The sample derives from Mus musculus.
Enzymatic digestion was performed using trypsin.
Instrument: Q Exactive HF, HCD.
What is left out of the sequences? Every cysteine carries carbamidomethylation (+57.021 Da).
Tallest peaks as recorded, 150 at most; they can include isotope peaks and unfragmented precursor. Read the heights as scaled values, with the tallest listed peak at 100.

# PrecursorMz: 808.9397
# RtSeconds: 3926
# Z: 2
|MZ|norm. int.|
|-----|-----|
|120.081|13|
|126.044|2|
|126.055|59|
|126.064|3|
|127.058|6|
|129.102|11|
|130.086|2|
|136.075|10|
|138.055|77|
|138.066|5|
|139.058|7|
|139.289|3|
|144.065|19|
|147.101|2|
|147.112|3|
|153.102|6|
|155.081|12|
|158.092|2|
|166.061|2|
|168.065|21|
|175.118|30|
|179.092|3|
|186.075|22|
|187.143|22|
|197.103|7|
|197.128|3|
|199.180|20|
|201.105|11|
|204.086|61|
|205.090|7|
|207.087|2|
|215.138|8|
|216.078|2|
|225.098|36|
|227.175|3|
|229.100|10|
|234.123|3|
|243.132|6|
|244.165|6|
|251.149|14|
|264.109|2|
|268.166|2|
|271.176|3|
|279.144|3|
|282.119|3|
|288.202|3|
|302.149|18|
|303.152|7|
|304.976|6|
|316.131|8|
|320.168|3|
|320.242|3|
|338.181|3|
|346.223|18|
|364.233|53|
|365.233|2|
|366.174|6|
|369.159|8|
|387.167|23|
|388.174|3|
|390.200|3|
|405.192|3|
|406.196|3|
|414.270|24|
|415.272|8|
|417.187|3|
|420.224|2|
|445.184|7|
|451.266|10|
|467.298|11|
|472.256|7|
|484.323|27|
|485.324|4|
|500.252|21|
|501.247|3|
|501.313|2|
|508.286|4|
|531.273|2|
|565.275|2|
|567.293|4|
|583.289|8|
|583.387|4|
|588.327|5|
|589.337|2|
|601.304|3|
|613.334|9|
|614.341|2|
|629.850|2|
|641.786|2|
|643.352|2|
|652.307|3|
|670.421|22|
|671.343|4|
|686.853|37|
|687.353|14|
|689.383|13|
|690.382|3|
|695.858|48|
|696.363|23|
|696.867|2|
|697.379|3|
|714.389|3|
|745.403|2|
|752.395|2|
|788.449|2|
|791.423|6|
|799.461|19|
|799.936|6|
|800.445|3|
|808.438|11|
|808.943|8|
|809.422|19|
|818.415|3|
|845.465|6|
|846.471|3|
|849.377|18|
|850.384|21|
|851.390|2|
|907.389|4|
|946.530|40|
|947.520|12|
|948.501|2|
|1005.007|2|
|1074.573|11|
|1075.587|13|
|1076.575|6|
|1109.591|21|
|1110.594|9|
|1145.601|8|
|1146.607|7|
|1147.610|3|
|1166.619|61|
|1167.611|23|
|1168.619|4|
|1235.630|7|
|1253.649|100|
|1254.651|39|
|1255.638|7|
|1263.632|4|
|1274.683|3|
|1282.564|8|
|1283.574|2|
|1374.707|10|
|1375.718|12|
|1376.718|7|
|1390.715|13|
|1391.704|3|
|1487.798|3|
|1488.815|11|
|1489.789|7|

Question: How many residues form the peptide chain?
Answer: 14 residues long.

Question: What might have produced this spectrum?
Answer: LLHSGYFESVPVLR, probability 0.99

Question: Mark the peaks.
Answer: 120.081 [F immonium] | 136.075 [Y immonium] | 158.092 [y1-NH3] | 175.118 [y1] | 197.103 [internal HS-CO] | 197.128 [internal VP] | 199.180 [a2] | 207.087 [internal HS-H2O] | 225.098 [internal HS] | 227.175 [b2] | 251.149 [internal LH] | 264.109 [internal HSG-H2O] | 271.176 [y2-NH3] | 282.119 [internal HSG] | 288.202 [y2] | 320.168 [internal LHS-H2O] | 338.181 [internal LHS] | 346.223 [b3-H2O] | 364.233 [b3] | 365.233 [b3 13C] | 445.184 [internal HSGY] | 451.266 [b4] | 467.298 [y4-NH3] | 484.323 [y4] | 485.324 [y4 13C] | 508.286 [b5] | 583.387 [y5] | 643.352 [a6] | 670.421 [y6] | 671.343 [b6] | 686.853 [y12-H2O^2] | 687.353 [y12-H2O^2 13C] | 695.858 [y12^2] | 696.363 [y12^2 13C] | 696.867 [y12^2 13C2] | 752.395 [y13^2] | 799.461 [y7] | 799.936 [parent-H2O^2] | 800.445 [parent-H2O^2 13C] | 808.943 [parent^2] | 818.415 [b7] | 946.530 [y8] | 1109.591 [y9] | 1110.594 [y9 13C] | 1166.619 [y10] | 1235.630 [y11-H2O] | 1253.649 [y11] | 1254.651 [y11 13C] | 1390.715 [y12]

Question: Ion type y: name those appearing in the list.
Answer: y1, y2, y4, y5, y6, y7, y8, y9, y10, y11, y12 and y13.

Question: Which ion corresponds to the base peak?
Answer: At m/z 1253.649: y11, corresponding to the last 11 residues (SGYFESVPVLR), charge 1+.

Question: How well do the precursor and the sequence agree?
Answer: Error in ppm: -4.6 (calculated m/z 808.9434).